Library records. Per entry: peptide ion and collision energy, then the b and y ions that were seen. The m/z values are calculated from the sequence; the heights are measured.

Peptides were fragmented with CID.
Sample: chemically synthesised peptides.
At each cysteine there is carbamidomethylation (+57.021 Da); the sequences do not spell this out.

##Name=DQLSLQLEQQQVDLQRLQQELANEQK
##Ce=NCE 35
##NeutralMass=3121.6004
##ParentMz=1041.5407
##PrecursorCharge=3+
|peak|peak_mz|intensity|ion|
|:---|:---|:---|:---|
|1|357.177|5|b3|
|2|404.214|1|y3|
|3|444.209|6|b4|
|4|518.257|5|y4|
|5|557.293|3|b5|
|6|589.294|8|y5|
|7|678.865|15|y11(2+)|
|8|685.352|6|b6|
|9|702.378|7|y6|
|10|742.894|8|y12(2+)|
|11|798.436|16|b7|
|12|799.436|21|y13(2+)|
|13|831.421|5|y7|
|14|856.950|47|y14(2+)|
|15|906.484|22|y15(2+)|
|16|927.478|9|b8|
|17|959.479|6|y8|
|18|962.000|20|b16(2+)|
|19|970.513|24|y16(2+)|
|20|1018.542|5|b17(2+)|
|21|1055.537|3|b9|
|22|1082.572|7|b18(2+)|
|23|1087.538|5|y9|
|24|1098.572|43|y18(2+)|
|25|1146.601|7|b19(2+)|
|26|1163.093|100|y19(2+)|
|27|1183.595|6|b10|
|28|1200.622|6|y10|
|29|1211.122|6|b20(2+)|
|30|1219.635|92|y20(2+)|
|31|1267.664|14|b21(2+)|
|32|1283.665|93|y21(2+)|
|33|1303.183|9|b22(2+)|
|34|1311.654|6|b11|
|35|1340.207|58|y22(2+)|
|36|1360.204|3|b23(2+)|
|37|1383.723|94|y23(2+)|
|38|1410.722|11|b12|
|39|1424.725|5|b24(2+)|
|40|1440.265|31|y24(2+)|
|41|1488.755|5|b25(2+)|
|42|1525.749|3|b13|
|43|1597.866|2|y13|
|44|1638.833|3|b14|
|45|1766.892|3|b15|

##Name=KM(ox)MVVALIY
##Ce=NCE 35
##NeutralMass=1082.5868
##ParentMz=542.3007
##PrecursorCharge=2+
|peak|peak_mz|intensity|ion|
|:---|:---|:---|:---|
|1|182.081|8|y1|
|2|295.165|13|y2|
|3|395.222|25|b7(2+)|
|4|408.249|2|y3|
|5|451.764|100|b8(2+)|
|6|479.286|3|y4|
|7|506.247|3|b4|
|8|605.315|4|b5|
|9|676.352|5|b6|
|10|677.423|1|y6|
|11|789.436|51|b7|
|12|902.520|21|b8|

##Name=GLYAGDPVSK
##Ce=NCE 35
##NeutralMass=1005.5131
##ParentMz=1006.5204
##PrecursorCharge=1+
|peak|peak_mz|intensity|ion|
|:---|:---|:---|:---|
|1|334.176|2|b3|
|2|405.213|2|b4|
|3|430.266|100|y4|
|4|545.293|4|y5|
|5|577.262|6|b6|
|6|602.314|11|y6|
|7|673.352|14|y7|
|8|674.314|2|b7|
|9|773.383|34|b8|
|10|836.415|21|y8|
|11|860.415|19|b9|

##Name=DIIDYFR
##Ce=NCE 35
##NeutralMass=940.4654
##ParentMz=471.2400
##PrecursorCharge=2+
|peak|peak_mz|intensity|ion|
|:---|:---|:---|:---|
|1|229.118|45|b2|
|2|322.187|4|y2|
|3|342.202|16|b3|
|4|357.184|8|y5(2+)|
|5|413.727|1|y6(2+)|
|6|457.229|7|b4|
|7|485.251|6|y3|
|8|600.278|34|y4|
|9|620.293|3|b5|
|10|713.362|100|y5|
|11|767.361|1|b6|

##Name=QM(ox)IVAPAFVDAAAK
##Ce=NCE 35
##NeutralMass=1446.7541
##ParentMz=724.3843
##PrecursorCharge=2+
|peak|peak_mz|intensity|ion|
|:---|:---|:---|:---|
|1|276.101|2|b2|
|2|360.224|2|y4|
|3|389.185|3|b3|
|4|445.243|3|y9(2+)|
|5|475.251|3|y5|
|6|480.761|2|y10(2+)|
|7|488.254|3|b4|
|8|530.295|2|y11(2+)|
|9|559.291|3|b5|
|10|574.320|5|y6|
|11|586.837|2|y12(2+)|
|12|660.355|5|y13(2+)|
|13|792.425|3|y8|
|14|889.478|100|y9|
|15|960.515|48|y10|
|16|1059.583|14|y11|
|17|1172.667|9|y12|
|18|1301.656|2|b13|

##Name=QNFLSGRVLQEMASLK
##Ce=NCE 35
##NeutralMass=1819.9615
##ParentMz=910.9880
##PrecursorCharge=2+
|peak|peak_mz|intensity|ion|
|:---|:---|:---|:---|
|1|347.229|5|y3|
|2|390.177|4|b3|
|3|418.266|4|y4|
|4|503.261|1|b4|
|5|509.784|1|y9(2+)|
|6|549.307|6|y5|
|7|590.293|2|b5|
|8|616.345|1|y11(2+)|
|9|636.838|6|b11(2+)|
|10|659.861|3|y12(2+)|
|11|678.349|4|y6|
|12|702.359|5|b12(2+)|
|13|716.403|2|y13(2+)|
|14|737.877|8|b13(2+)|
|15|781.393|7|b14(2+)|
|16|789.937|9|y14(2+)|
|17|803.416|3|b7|
|18|806.408|5|y7|
|19|837.935|5|b15(2+)|
|20|846.959|3|y15(2+)|
|21|902.484|100|b8|
|22|919.492|2|y8|
|23|1015.568|7|b9|
|24|1018.560|3|y9|
|25|1143.627|6|b10|
|26|1231.683|7|y11|
|27|1272.670|9|b11|
|28|1318.715|3|y12|
|29|1403.710|6|b12|
|30|1431.799|7|y13|
|31|1474.747|6|b13|
|32|1561.779|4|b14|
|33|1578.867|1|y14|
|34|1674.863|4|b15|

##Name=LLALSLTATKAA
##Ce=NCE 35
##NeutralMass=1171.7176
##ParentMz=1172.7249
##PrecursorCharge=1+
|peak|peak_mz|intensity|ion|
|:---|:---|:---|:---|
|1|498.329|3|b5|
|2|562.320|4|y6|
|3|611.413|4|b6|
|4|675.404|2|y7|
|5|712.460|5|b7|
|6|762.436|3|y8|
|7|783.497|9|b8|
|8|875.520|3|y9|
|9|884.545|10|b9|
|10|946.557|4|y10|
|11|1012.640|17|b10|
|12|1083.677|100|b11|

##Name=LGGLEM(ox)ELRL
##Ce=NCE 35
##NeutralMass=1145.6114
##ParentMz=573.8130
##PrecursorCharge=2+
|peak|peak_mz|intensity|ion|
|:---|:---|:---|:---|
|1|171.113|8|b2|
|2|228.134|12|b3|
|3|288.203|32|y2|
|4|339.186|2|y5(2+)|
|5|341.218|7|b4|
|6|401.287|15|y3|
|7|403.707|5|y6(2+)|
|8|460.250|5|y7(2+)|
|9|470.261|7|b5|
|10|488.760|77|y8(2+)|
|11|508.266|100|b9(2+)|
|12|517.271|17|y9(2+)|
|13|530.330|20|y4|
|14|617.296|9|b6|
|15|677.365|32|y5|
|16|746.339|9|b7|
|17|806.408|46|y6|
|18|859.423|13|b8|
|19|919.492|3|y7|
|20|976.513|25|y8|
|21|1015.524|5|b9|
|22|1033.535|11|y9|

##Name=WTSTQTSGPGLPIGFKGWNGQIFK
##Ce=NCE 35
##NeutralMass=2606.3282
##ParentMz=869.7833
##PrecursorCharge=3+
|peak|peak_mz|intensity|ion|
|:---|:---|:---|:---|
|1|288.134|5|b2|
|2|294.181|2|y2|
|3|375.166|1|b3|
|4|407.265|3|y3|
|5|475.248|2|y8(2+)|
|6|476.214|1|b4|
|7|535.324|1|y4|
|8|539.296|2|y9(2+)|
|9|592.345|4|y5|
|10|604.273|8|b5|
|11|612.830|3|y10(2+)|
|12|641.341|25|y11(2+)|
|13|697.883|4|y12(2+)|
|14|705.320|11|b6|
|15|706.388|5|y6|
|16|746.409|85|y13(2+)|
|17|792.352|6|b7|
|18|802.951|4|y14(2+)|
|19|829.930|7|b16(2+)|
|20|831.462|18|y15(2+)|
|21|849.374|19|b8|
|22|858.441|95|b17(2+)|
|23|879.988|20|y16(2+)|
|24|892.468|4|y7|
|25|908.499|77|y17(2+)|
|26|946.427|2|b9|
|27|949.489|12|y8|
|28|951.481|2|b18(2+)|
|29|952.015|87|y18(2+)|
|30|1002.539|95|y19(2+)|
|31|1003.448|39|b10|
|32|1008.502|4|b19(2+)|
|33|1037.013|2|b20(2+)|
|34|1066.568|37|y20(2+)|
|35|1077.584|2|y9|
|36|1101.042|4|b21(2+)|
|37|1116.532|9|b11|
|38|1117.092|38|y21(2+)|
|39|1157.584|6|b22(2+)|
|40|1160.608|100|y22(2+)|
|41|1211.132|5|y23(2+)|
|42|1213.585|2|b12|
|43|1224.652|2|y10|
|44|1231.119|4|b23(2+)|
|45|1281.674|3|y11|
|46|1326.669|3|b13|
|47|1383.690|1|b14|
|48|1491.811|3|y13|

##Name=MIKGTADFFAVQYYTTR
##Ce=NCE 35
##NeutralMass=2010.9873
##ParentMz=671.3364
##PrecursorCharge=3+
|peak|peak_mz|intensity|ion|
|:---|:---|:---|:---|
|1|276.167|17|y2|
|2|352.174|2|y5(2+)|
|3|359.184|1|b7(2+)|
|4|373.227|5|b3|
|5|377.214|47|y3|
|6|416.203|11|y6(2+)|
|7|430.248|1|b4|
|8|432.718|2|b8(2+)|
|9|465.738|21|y7(2+)|
|10|501.256|14|y8(2+)|
|11|506.252|15|b9(2+)|
|12|531.296|1|b5|
|13|540.278|75|y4|
|14|541.771|49|b10(2+)|
|15|574.790|10|y9(2+)|
|16|591.305|84|b11(2+)|
|17|602.333|4|b6|
|18|648.325|5|y10(2+)|
|19|655.334|100|b12(2+)|
|20|703.341|100|y5|
|21|705.838|9|y11(2+)|
|22|717.360|6|b7|
|23|736.866|43|b13(2+)|
|24|791.880|3|y13(2+)|
|25|818.397|43|b14(2+)|
|26|820.391|2|y14(2+)|
|27|831.400|87|y6|
|28|864.428|9|b8|
|29|868.921|44|b15(2+)|
|30|884.439|5|y15(2+)|
|31|919.445|10|b16(2+)|
|32|930.468|23|y7|
|33|940.981|1|y16(2+)|
|34|1001.505|13|y8|
|35|1011.497|13|b9|
|36|1082.534|26|b10|
|37|1148.573|1|y9|
|38|1181.602|12|b11|
|39|1309.661|1|b12|

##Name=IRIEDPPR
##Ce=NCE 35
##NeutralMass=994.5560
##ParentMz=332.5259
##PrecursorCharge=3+
|peak|peak_mz|intensity|ion|
|:---|:---|:---|:---|
|1|175.119|6|y1|
|2|185.116|46|y3(2+)|
|3|192.142|1|b3(2+)|
|4|242.629|28|y4(2+)|
|5|256.663|26|b4(2+)|
|6|270.192|21|b2|
|7|272.172|41|y2|
|8|307.151|2|y5(2+)|
|9|314.177|95|b5(2+)|
|10|362.703|6|b6(2+)|
|11|363.693|11|y6(2+)|
|12|369.224|100|y3|
|13|383.277|8|b3|
|14|411.229|16|b7(2+)|
|15|441.743|19|y7(2+)|
|16|484.251|18|y4|
|17|512.319|11|b4|
|18|627.346|25|b5|

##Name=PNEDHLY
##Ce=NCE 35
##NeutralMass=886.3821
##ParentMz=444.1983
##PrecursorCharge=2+
|peak|peak_mz|intensity|ion|
|:---|:---|:---|:---|
|1|182.081|25|y1|
|2|212.103|13|b2|
|3|295.165|27|y2|
|4|297.119|33|b5(2+)|
|5|338.650|1|y5(2+)|
|6|341.146|6|b3|
|7|353.661|73|b6(2+)|
|8|395.672|1|y6(2+)|
|9|432.224|11|y3|
|10|456.173|5|b4|
|11|547.251|8|y4|
|12|593.231|100|b5|
|13|676.294|20|y5|
|14|706.315|33|b6|
|15|790.337|24|y6|

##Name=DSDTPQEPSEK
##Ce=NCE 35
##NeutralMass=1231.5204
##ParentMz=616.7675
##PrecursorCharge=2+
|peak|peak_mz|intensity|ion|
|:---|:---|:---|:---|
|1|203.066|2|b2|
|2|318.093|4|b3|
|3|407.701|11|y7(2+)|
|4|419.141|52|b4|
|5|458.225|8|y8(2+)|
|6|460.240|46|y4|
|7|516.194|6|b5|
|8|559.254|1|y10(2+)|
|9|589.283|10|y5|
|10|644.252|4|b6|
|11|717.341|2|y6|
|12|773.295|27|b7|
|13|814.394|100|y7|
|14|915.442|14|y8|
|15|1030.469|7|y9|
|16|1086.422|5|b10|

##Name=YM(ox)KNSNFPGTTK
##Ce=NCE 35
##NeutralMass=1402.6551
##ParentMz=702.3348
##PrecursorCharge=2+
|peak|peak_mz|intensity|ion|
|:---|:---|:---|:---|
|1|248.160|4|y2|
|2|311.106|22|b2|
|3|349.208|4|y3|
|4|406.230|6|y4|
|5|439.201|9|b3|
|6|503.282|100|y5|
|7|547.285|79|y10(2+)|
|8|553.244|13|b4|
|9|578.758|1|b10(2+)|
|10|620.803|30|y11(2+)|
|11|629.282|3|b11(2+)|
|12|640.276|6|b5|
|13|650.351|25|y6|
|14|754.319|9|b6|
|15|764.394|16|y7|
|16|851.426|34|y8|
|17|901.387|45|b7|
|18|965.469|87|y9|
|19|998.440|3|b8|
|20|1055.462|4|b9|
|21|1093.564|73|y10|
|22|1156.509|8|b10|
|23|1240.599|1|y11|
|24|1257.557|5|b11|